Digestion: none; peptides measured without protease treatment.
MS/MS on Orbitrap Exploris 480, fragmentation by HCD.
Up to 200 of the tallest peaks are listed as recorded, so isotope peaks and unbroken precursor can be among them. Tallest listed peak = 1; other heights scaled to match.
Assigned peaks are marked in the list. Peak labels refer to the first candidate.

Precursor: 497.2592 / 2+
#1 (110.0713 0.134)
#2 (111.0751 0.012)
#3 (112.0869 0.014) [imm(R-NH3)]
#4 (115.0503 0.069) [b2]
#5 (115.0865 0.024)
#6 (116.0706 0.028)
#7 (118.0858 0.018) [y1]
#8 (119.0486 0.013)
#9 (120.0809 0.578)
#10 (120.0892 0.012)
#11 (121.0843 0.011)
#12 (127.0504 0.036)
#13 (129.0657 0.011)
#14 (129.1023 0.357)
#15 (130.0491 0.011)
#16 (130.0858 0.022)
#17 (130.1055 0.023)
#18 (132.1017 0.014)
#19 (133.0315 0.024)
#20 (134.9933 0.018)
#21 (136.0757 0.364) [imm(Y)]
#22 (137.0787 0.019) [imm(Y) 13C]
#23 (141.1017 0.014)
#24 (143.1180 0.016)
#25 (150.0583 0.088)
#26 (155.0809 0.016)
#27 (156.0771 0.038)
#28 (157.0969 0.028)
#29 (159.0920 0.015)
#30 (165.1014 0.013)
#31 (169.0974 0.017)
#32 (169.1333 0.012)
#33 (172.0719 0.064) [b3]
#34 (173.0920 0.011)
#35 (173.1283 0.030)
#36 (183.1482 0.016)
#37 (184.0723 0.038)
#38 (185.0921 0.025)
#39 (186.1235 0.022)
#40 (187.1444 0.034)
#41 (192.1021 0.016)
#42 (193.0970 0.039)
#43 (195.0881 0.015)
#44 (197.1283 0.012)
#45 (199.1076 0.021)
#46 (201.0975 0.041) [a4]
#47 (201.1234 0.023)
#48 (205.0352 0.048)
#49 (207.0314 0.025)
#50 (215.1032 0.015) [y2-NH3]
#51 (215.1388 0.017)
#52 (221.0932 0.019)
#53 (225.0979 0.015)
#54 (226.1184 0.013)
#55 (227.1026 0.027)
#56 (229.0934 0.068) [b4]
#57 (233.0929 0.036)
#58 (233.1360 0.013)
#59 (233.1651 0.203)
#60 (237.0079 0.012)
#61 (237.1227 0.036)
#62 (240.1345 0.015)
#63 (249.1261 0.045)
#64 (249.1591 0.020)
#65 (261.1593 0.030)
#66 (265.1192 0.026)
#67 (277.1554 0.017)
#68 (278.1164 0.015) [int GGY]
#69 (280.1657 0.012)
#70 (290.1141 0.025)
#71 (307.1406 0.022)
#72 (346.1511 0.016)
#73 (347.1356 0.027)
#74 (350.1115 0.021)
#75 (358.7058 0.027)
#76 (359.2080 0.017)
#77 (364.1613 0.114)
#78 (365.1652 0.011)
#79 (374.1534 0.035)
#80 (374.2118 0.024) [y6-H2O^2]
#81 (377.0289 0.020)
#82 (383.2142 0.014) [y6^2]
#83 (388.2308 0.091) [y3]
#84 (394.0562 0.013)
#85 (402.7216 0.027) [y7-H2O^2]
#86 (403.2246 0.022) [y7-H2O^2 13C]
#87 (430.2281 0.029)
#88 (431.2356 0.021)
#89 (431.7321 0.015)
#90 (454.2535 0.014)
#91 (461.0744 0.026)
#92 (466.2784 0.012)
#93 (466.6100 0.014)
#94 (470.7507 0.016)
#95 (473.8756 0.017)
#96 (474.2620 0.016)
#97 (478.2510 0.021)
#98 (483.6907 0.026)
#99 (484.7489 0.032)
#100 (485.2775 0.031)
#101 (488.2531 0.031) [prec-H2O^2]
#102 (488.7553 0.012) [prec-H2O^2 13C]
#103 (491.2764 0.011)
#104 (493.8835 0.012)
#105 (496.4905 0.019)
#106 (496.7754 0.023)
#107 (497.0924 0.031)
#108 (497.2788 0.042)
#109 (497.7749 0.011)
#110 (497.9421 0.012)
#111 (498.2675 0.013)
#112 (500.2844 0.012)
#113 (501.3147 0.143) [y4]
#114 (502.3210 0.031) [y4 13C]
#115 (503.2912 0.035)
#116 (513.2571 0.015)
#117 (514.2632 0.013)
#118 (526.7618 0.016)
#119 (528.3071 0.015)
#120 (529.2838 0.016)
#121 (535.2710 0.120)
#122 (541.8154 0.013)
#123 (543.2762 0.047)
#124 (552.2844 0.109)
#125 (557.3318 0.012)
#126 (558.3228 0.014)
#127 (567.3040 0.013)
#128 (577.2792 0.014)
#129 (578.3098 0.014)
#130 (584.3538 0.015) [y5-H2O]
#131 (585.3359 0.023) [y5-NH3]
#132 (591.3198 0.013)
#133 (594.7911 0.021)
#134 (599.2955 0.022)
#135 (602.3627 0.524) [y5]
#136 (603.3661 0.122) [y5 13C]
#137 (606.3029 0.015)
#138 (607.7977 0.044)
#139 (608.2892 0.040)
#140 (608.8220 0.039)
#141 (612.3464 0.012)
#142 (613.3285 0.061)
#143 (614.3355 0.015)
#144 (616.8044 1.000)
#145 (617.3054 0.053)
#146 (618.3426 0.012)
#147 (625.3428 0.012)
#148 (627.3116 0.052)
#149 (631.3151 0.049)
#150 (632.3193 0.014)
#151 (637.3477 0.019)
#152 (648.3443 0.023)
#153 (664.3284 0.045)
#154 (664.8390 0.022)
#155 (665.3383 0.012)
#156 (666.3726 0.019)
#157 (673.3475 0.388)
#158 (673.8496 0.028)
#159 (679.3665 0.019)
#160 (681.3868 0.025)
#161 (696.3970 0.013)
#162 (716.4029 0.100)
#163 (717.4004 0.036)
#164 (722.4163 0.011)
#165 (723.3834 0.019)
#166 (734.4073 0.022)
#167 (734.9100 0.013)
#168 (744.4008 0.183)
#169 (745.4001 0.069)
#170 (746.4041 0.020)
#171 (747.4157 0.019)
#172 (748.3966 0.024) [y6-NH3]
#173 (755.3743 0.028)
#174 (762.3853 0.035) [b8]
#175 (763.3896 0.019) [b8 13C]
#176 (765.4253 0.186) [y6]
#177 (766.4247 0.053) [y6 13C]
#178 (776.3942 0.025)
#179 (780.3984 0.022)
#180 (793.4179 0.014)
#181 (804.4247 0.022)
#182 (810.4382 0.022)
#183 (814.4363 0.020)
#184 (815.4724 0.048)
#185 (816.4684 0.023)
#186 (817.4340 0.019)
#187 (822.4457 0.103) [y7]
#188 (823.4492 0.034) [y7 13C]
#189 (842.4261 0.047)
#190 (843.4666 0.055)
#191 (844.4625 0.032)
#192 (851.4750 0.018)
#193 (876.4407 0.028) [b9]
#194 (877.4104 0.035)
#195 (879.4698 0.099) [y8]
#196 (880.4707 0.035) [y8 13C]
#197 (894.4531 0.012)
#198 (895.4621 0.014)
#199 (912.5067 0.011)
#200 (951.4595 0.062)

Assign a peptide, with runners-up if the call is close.
GGGGYTIRNV
Probability correct: 0.99

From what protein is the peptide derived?
Histone deacetylase 1 (HDAC1, Q13547, Homo sapiens), residues 299 to 308 (other genes whose proteins hold it: 1).

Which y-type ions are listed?
y1, y3, y4, y5, y6, y7 and y8.

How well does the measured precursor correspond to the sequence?
Calc. m/z 497.2592, error -0.1 ppm.